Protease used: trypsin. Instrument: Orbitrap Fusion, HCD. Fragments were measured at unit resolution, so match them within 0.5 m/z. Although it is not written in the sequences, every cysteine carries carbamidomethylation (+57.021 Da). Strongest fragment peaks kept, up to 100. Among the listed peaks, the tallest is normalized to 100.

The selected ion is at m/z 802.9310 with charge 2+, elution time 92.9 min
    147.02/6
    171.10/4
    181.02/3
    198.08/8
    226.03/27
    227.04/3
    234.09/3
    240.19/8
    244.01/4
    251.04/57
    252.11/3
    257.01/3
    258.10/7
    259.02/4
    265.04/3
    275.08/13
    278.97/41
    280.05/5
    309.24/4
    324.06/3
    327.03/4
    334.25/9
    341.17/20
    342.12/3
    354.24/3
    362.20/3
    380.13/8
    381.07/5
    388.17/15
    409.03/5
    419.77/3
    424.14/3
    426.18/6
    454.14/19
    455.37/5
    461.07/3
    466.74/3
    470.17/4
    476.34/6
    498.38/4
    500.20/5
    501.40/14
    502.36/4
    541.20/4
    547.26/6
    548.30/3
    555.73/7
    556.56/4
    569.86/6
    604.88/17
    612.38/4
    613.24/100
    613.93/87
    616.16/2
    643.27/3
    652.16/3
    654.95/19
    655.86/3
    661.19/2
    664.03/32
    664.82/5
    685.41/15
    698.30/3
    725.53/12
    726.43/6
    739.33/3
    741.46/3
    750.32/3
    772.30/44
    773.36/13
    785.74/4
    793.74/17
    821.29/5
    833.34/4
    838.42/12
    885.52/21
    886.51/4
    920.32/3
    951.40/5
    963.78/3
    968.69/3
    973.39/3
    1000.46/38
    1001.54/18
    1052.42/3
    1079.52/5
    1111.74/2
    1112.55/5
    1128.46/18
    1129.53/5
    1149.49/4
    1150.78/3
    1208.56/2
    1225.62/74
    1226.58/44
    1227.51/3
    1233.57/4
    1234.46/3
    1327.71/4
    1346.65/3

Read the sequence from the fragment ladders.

The precursor at m/z 802.9310, charge 2+, has a neutral mass of 1603.847 Da.

y ladder (C-terminus first), start = water + proton (19.018):
y1 147.02: +128.00 = K/Q
y2 275.08: +128.06 = K/Q
y3 388.17: +113.09 = L/I
y4 501.40: +113.23 = L/I
y6 685.41: +184.01 = a gap consistent with A + L/I, or P + S
y7 772.30: +86.89 = S
y8 885.52: +113.22 = L/I
y9 1000.46: +114.94 = D
y10 1128.46: +128.00 = K/Q
y11 1225.62: +97.16 = P
Delta mass, final y ion to intact peptide (MH+): 379.23 = a stretch that the mass alone does not identify

The b ladder begins at 1.007 (a proton) and is read from the N-terminus:
b2 278.97: +277.96 = a gap consistent with D + Y, or F + M, or M + M(+15.99)
b3 380.13: +101.16 = T
b? 833.34: +453.21 = a stretch that the mass alone does not identify
b? 920.32: +86.98 = S

That gives [277.96]TP(K/Q)DLS[184.01]LL(K/Q)(K/Q); these steps do not settle the rest. L = Leu or Ile.

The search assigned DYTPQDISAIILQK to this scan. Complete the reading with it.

DY accounts for the 277.96 gap (calc. 278.090).
AI accounts for the 184.01 gap (calc. 184.121).
The whole peptide comes to 1603.846 Da, against 1603.847 measured.

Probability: 99%
Annotation: y11++ at 613.24, y11+ at 1225.62, a2+ at 251.04, y7+ at 772.30, y11+ isotope at 1226.58, b2+ at 278.97, y9+ at 1000.46, y12++ at 664.03, y8+ at 885.52, y12-H2O++ at 654.95, y9+ isotope at 1001.54, y10+ at 1128.46, precursor-H2O++ at 793.74, y3+ at 388.17, y6+ at 685.41, y4+ at 501.40, y7+ isotope at 773.36, y2+ at 275.08, b3+ at 380.13, y2-NH3+ at 258.10, y1+ at 147.02, y10+ isotope at 1129.53, y8+ isotope at 886.51, y4+ isotope at 502.36, b7+ at 833.34, y2-H2O+ at 257.01, b9-H2O+ at 973.39, b8+ at 920.32, y11-NH3+ at 1208.56